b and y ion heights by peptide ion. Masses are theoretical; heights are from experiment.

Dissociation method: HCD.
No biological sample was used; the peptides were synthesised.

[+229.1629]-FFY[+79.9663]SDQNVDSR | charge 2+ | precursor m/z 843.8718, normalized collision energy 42
175.12;22.0 [y1]
262.15;100.0 [y2]
377.18;7.0 [y3]
377.24;30.0 [b1]
476.25;3.0 [y4]
524.31;21.0 [b2]
590.29;3.0 [y5]
718.35;15.0 [y6]
767.34;10.0 [b3]
833.37;2.0 [y7]
854.37;4.0 [b4]
920.41;2.0 [y8]
969.40;11.0 [b5]
1097.45;2.0 [b6]
1211.50;2.0 [b7]
1310.50;1.0 [y10]

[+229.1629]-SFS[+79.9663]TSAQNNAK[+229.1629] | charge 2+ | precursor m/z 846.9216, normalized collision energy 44
317.20;100.0 [b1]
376.28;82.0 [y1]
447.31;39.0 [y2]
464.27;36.0 [b2]
561.36;24.0 [y3]
675.40;17.0 [y4]
803.46;9.0 [y5]
874.49;7.0 [y6]
961.53;8.0 [y7]

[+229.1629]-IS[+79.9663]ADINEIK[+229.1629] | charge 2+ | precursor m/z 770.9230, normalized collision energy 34
343.25;64.0 [b1]
376.28;100.0 [y1]
489.36;44.0 [y2]
510.25;8.0 [b2]
581.29;3.0 [b3]
618.40;16.0 [y3]
696.32;18.0 [b4]
732.45;26.0 [y4]
809.40;7.0 [b5]
845.53;46.0 [y5]
923.44;5.0 [b6]
960.56;15.0 [y6]
1031.59;26.0 [y7]
1052.49;5.0 [b7]

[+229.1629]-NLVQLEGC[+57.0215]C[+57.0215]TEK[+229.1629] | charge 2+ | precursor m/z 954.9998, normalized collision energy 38
344.21;100.0 [b1]
376.28;47.0 [y1]
457.30;91.0 [b2]
505.32;14.0 [y2]
556.37;59.0 [b3]
606.37;15.0 [y3]
684.42;53.0 [b4]
766.40;11.0 [y4]
797.51;15.0 [b5]
983.45;26.0 [y6]
1112.49;13.0 [y7]
1225.58;8.0 [y8]
1353.63;5.0 [y9]
1452.70;2.0 [y10]

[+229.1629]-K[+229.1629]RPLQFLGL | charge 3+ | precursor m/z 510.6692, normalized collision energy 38
132.10;31.0 [y1]
189.12;36.0 [y2]
302.21;2.0 [y3]
372.27;4.0 [b2++]
477.34;8.0 [b4++]
541.37;84.0 [b5++]
614.90;100.0 [b6++]
671.44;33.0 [b7++]
699.95;38.0 [b8++]
1228.79;1.0 [b6]

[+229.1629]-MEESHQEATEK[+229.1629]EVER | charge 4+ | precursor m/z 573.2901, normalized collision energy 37
175.12;45.0 [y1]
361.21;5.0 [b1]
403.23;12.0 [y3]
422.20;17.0 [b5++]
445.27;12.0 [y5++]
486.23;26.0 [b6++]
490.25;17.0 [b2]
528.94;11.0 [y11+++]
550.75;15.0 [b7++]
557.95;6.0 [y12+++]
560.31;22.0 [y7++]
595.83;48.0 [y8++]
619.30;46.0 [b3]
629.98;9.0 [b12+++]
660.35;100.0 [y9++]
706.33;77.0 [b4]
724.38;68.0 [y10++]
843.39;15.0 [b5]